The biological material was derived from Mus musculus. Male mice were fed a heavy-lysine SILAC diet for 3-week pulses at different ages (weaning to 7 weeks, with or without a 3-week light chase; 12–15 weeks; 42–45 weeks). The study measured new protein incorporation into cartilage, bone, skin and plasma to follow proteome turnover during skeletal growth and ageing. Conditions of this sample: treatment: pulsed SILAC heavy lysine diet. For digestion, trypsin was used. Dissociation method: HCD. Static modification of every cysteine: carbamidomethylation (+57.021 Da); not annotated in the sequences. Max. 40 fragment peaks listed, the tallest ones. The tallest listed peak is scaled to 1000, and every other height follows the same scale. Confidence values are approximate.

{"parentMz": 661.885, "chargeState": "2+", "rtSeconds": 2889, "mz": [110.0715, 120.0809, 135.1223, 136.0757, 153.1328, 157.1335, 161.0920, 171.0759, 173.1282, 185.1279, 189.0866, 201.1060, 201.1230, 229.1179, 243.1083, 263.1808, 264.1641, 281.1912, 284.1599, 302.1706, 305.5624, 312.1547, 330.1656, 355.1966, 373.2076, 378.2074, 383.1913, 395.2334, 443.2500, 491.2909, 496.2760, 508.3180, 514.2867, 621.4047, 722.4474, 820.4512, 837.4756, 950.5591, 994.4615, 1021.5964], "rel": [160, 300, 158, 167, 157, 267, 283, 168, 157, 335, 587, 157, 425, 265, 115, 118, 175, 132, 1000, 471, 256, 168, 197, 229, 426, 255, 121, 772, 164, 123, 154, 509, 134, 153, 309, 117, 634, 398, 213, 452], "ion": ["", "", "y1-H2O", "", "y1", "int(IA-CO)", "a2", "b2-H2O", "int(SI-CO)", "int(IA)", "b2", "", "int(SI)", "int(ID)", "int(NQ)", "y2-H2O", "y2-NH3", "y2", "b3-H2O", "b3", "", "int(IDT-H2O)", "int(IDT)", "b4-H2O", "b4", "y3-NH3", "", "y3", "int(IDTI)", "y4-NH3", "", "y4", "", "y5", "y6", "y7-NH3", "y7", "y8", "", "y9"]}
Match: TSIAIDTIINQK(+6)
ID confidence: 0.99
Elemental formula: C51[13C]6H101N15O20 | Calculated mass: 1321.7549 Da | Intensity explained: 85% | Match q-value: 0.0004 | Observed mass: 1321.755 Da | Residues the ladder does not order: T1-S2